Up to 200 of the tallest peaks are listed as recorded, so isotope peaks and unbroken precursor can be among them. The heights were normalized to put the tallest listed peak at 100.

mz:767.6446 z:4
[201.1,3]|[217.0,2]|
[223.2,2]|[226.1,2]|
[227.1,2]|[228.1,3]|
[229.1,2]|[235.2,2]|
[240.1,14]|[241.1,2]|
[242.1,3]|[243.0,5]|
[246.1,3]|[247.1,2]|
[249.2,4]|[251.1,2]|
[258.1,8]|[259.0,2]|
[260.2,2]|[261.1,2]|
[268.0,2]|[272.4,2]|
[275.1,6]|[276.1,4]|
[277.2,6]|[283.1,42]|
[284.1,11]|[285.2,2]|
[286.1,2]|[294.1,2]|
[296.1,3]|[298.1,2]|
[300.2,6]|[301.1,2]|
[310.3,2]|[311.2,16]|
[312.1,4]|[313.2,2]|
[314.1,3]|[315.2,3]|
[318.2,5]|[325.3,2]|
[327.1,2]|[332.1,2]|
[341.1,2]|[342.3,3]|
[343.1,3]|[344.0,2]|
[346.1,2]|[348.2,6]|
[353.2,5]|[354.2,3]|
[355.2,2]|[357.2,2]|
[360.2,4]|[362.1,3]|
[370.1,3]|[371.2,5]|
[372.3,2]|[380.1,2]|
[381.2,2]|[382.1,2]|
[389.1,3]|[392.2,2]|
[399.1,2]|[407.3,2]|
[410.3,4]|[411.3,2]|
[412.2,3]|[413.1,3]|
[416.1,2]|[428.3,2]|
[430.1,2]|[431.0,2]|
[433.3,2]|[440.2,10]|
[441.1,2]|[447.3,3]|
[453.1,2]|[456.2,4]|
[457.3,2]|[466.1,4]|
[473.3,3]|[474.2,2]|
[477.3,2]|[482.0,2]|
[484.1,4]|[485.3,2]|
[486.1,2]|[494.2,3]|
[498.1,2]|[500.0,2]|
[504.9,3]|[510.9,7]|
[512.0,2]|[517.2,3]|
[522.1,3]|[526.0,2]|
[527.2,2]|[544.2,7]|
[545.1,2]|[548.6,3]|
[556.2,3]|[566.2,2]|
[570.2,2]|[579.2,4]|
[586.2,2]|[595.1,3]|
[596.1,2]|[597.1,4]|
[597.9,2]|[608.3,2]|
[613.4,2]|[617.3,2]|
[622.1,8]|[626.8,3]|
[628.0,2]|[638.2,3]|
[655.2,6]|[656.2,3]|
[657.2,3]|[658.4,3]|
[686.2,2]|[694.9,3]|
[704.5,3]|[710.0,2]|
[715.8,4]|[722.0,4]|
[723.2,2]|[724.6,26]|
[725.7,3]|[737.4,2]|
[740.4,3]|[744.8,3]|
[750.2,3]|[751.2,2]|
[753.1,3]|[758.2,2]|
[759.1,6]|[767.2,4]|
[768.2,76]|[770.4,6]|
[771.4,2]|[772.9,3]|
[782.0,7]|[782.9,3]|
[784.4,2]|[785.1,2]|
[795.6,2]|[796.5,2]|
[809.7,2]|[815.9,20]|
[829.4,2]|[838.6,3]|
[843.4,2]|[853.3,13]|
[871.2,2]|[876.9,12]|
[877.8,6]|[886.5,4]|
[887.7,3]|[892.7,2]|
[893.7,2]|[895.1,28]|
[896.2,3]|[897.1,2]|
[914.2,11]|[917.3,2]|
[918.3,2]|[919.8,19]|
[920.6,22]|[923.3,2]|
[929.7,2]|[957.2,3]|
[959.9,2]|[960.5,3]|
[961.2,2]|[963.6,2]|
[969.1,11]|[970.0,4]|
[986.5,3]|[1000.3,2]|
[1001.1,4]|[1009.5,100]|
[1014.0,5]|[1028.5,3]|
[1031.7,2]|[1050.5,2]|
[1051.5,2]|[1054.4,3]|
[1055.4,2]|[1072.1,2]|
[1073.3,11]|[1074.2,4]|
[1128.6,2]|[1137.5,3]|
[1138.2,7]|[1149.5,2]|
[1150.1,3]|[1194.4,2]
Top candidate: YFEALGLEKPMPEDGYRGEDIIAIGKR
Match probability: 0.99
Runners-up: none
Modified residues: none; Chemical formula: C138H215N35O42S; Calculated mass: 3066.5485 Da; Error: +0.3 ppm; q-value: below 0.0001; Protein match: Arginine--tRNA ligase (argS, P46906); Residues: 187-213; Precursor neutral mass: 3066.549 Da; Order not fixed by the main ion series: L5-E8, P10-M11, P12-D14, G15-Y16, R17-D20, I21-A23, G25-R27
Labelled peaks:
283.1  a2
311.2  b2
360.2  y3
440.2  b3
441.1  b3 isotope
473.3  y4
724.6  y13 2+
770.4  y7
771.4  y7 isotope
853.3  y23 3+
876.9  y24 3+
895.1  y16 2+
919.8  y25 3+
920.6  b16 2+
969.1  y26 3+
1009.5  y18 2+
1073.3  y19 2+

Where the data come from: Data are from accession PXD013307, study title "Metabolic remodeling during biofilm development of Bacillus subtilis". Organism: Bacillus subtilis subsp. subtilis NCIB 3610 = ATCC 6051 = DSM 10. Experimental condition: strain: NCIB 3610; material: pellicle biofilm cells; time: 32 h. The proteins were cleaved with trypsin. Method used for fragmentation: HCD. Fragments were measured at unit resolution, so match them within 0.5 m/z.